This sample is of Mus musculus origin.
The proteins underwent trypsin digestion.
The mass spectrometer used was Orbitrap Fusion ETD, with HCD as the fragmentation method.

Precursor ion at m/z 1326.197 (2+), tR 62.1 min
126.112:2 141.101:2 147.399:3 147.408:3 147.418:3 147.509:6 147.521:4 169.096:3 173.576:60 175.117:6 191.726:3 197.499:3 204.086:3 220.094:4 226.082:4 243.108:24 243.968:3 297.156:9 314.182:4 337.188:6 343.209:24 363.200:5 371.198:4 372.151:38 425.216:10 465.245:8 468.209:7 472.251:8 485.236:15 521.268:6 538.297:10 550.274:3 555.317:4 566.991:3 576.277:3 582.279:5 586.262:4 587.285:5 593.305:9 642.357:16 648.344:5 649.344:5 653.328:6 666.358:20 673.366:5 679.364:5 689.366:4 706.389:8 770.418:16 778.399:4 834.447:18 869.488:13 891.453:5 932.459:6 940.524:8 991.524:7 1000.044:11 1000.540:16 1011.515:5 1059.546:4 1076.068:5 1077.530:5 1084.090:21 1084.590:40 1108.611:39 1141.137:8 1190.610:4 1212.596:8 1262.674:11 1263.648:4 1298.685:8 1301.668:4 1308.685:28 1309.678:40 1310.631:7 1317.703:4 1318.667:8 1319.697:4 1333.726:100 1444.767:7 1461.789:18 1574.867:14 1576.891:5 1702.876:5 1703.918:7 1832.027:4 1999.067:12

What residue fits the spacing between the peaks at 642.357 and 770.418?
Measured gap 128.061 versus residue mass 128.059: a match to glutamine (Q).

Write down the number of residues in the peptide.
Length: 25 residues.

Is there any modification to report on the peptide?
No modifications to list.

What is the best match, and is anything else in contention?
NQELPAPAQQLQPQPAAVQGLEPAR
Match confidence: 99%
Not ruled out: none close

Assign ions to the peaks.
175.117 is y1, 343.209 is y3, 472.251 is y4, 642.357 is y6, 770.418 is y7, 869.488 is y8, 940.524 is y9, 1108.611 is y11, 1333.726 is y13, 1461.789 is y14, 1574.867 is y15, 1999.067 is y19, 1000.044 is y19++, 1084.090 is y21++, 243.108 is b2, 372.151 is b3, 485.236 is b4, 582.279 is b5, 653.328 is b6, 1077.530 is b10, 1190.610 is b11, 1318.667 is b12, 1444.767 is y14-NH3, 991.524 is y19-NH3++, 226.082 is b2-NH3, 468.209 is b4-NH3, 932.459 is b9-NH3, 1301.668 is b12-NH3, 1317.703 is prec-NH3++, 141.101 is int PA-CO, 169.096 is int PA, 297.156 is int PAQ, 337.188 is int PAPA, 425.216 is int PAQQ, 465.245 is int PAPAQ, 538.297 is int PAQQL, 593.305 is int PAPAQQ, 666.358 is int PAQQLQ, 1000.540 is y19++ isotope, 1084.590 is y21++ isotope

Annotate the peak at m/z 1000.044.
Ion y19++ is the peak at m/z 1000.044: the last 19 residues (PAQQLQPQPAAVQGLEPAR), charge 2+.

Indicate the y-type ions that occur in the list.
y1, y3, y4, y6, y7, y8, y9, y11, y13, y14, y15, y19 and y21.

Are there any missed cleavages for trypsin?
No missed sites.

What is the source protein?
GDT1 family protein (Tmem165, B2RUD1), residues 43 to 67.